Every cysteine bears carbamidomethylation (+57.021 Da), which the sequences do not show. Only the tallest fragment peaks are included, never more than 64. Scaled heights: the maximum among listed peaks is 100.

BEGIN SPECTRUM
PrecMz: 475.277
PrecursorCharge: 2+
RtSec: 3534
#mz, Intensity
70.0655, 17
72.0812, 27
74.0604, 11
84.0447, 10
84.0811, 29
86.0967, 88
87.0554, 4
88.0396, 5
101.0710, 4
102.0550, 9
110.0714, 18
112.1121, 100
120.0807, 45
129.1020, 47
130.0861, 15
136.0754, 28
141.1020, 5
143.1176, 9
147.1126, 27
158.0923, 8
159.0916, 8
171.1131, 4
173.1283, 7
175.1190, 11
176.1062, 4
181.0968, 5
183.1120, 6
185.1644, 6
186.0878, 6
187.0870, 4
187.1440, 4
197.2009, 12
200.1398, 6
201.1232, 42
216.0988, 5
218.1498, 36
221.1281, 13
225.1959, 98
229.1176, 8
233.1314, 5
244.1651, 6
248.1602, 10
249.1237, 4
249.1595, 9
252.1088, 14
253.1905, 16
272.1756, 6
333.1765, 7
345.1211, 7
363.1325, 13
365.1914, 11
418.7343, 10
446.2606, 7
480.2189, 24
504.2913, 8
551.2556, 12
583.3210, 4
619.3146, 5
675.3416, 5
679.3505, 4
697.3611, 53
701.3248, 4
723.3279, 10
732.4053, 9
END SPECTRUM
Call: TFVRDIAK [80%]
Labelled peaks:
  72.0812 Imm-V
  74.0604 a1
  84.0811 Imm-K-NH3
  86.0967 Imm-L/I
  88.0396 Imm-D
  120.0807 Imm-F
  129.1020 y1-H2O
  130.0861 y1-NH3
  147.1126 y1
  200.1398 y2-H2O
  201.1232 y2-NH3
  218.1498 y2
  221.1281 a2
  249.1237 b2
  446.2606 y4
  504.2913 b4
  619.3146 b5
  732.4053 b6

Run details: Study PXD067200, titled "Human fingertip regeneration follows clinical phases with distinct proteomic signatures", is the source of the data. The sample was prepared from Homo sapiens. Human fingertip amputations were treated with a silicone finger cap with a reservoir from which wound fluid was collected at regular intervals during regeneration. Wound fluid proteomes were profiled by gel-based LC-MS/MS to characterize four clinically defined regeneration phases (coagulation, hypergranulation, proliferation, epithelialization). Each wound fluid sample was separated on a gel and cut into several regions that were measured separately. Enzymatic digestion was performed using trypsin. Acquisition instrument: Q Exactive HF.